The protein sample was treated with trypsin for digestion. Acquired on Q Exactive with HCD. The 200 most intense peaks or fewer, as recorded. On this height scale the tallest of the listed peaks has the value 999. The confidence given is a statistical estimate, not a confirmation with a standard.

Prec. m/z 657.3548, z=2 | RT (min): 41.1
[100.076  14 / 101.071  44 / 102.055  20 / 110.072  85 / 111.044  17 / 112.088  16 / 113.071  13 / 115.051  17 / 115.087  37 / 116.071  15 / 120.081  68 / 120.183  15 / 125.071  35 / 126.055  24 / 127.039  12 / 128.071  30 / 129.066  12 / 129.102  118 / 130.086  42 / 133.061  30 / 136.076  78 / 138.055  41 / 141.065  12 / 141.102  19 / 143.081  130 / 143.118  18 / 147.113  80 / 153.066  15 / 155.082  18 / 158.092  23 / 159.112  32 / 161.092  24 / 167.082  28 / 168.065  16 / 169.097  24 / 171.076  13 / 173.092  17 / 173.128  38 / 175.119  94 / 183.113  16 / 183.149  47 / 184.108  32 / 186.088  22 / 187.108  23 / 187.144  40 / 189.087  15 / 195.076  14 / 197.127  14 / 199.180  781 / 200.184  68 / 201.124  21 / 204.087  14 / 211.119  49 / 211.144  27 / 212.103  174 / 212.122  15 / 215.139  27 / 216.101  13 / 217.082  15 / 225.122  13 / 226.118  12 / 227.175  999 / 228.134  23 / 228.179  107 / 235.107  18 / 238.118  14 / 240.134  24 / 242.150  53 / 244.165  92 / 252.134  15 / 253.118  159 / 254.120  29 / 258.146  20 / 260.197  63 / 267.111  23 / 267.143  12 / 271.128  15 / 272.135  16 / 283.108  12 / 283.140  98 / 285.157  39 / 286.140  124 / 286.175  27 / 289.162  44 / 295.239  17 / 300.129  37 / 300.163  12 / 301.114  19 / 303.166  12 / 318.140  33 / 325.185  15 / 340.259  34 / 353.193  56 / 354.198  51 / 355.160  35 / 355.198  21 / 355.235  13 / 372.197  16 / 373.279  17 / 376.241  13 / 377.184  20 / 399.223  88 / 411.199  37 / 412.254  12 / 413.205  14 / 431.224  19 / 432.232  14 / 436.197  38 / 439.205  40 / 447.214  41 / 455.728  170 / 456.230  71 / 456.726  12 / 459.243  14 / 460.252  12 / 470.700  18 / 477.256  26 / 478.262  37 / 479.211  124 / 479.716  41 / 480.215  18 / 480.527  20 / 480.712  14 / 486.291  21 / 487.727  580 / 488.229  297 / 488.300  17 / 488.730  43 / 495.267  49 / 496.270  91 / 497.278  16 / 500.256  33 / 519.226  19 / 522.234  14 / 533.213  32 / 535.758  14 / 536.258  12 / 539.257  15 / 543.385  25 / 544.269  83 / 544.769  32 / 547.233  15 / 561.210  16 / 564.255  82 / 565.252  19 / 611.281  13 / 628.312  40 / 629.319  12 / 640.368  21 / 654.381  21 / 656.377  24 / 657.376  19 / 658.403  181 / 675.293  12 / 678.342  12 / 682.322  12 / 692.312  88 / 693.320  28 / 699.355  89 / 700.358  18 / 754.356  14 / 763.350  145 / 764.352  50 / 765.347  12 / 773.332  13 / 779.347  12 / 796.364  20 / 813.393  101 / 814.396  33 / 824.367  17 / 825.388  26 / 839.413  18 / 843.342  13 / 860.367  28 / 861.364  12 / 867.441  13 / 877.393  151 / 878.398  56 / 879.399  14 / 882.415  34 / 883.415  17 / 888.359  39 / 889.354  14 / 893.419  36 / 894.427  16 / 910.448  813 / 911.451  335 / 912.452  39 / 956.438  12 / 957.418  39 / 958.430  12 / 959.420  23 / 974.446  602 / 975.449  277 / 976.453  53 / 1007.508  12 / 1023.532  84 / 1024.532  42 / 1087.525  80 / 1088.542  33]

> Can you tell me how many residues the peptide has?
Residues: 11.

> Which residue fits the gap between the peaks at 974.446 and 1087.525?
Gap of 113.079 observed, consistent with residue mass 113.084 for leucine or isoleucine (L/I).

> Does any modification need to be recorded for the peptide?
Yes, this peptide carries oxidation on M9.

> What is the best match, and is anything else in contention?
{"LIIPNAQQM[Oxidation]NR": "99%"}

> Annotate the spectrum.
101.071 imm(Q), 112.088 imm(R-NH3), 158.092 y1-NH3, 175.119 y1, 183.149 int IP-CO, 184.108 int PN-CO, 186.088 int NA, 199.180 a2, 200.184 a2 iso1, 211.144 int IP, 212.103 int PN, 227.175 b2, 228.179 b2 iso1, 272.135 y2-NH3, 283.140 int PNA, 289.162 y2, 325.185 int IPN, 340.259 b3, 372.197 y3-CH4SO, 411.199 int PNAQ, 436.197 y3, 439.205 y7^2, 455.728 y8-CH4SO^2, 456.230 y8-CH4SO^2 iso1, 479.211 y8-NH3^2, 479.716 y8-NH3^2 iso1, 480.215 y8-NH3^2 iso2, 480.712 y8-NH3^2 iso3, 487.727 y8^2, 488.229 y8^2 iso1, 488.730 y8^2 iso2, 500.256 y4-CH4SO, 535.758 y9-NH3^2, 536.258 y9-NH3^2 iso1, 539.257 int PNAQQ, 544.269 y9^2, 544.769 y9^2 iso1, 547.233 y4-NH3, 564.255 y4, 628.312 y5-CH4SO, 629.319 y5-CH4SO iso1, 675.293 y5-NH3, 692.312 y5, 693.320 y5 iso1, 699.355 y6-CH4SO, 700.358 y6-CH4SO iso1, 763.350 y6, 764.352 y6 iso1, 813.393 y7-CH4SO, 814.396 y7-CH4SO iso1, 860.367 y7-NH3, 861.364 y7-NH3 iso1, 877.393 y7, 878.398 y7 iso1, 879.399 y7 iso2, 910.448 y8-CH4SO, 911.451 y8-CH4SO iso1, 912.452 y8-CH4SO iso2, 957.418 y8-NH3, 974.446 y8, 975.449 y8 iso1, 976.453 y8 iso2, 1023.532 y9-CH4SO, 1024.532 y9-CH4SO iso1, 1087.525 y9

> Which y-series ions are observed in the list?
y1, y2, y3, y4, y5, y6, y7, y8 and y9.

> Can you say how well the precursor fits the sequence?
m/z calculated: 657.3534. Resulting error: +2.2 ppm.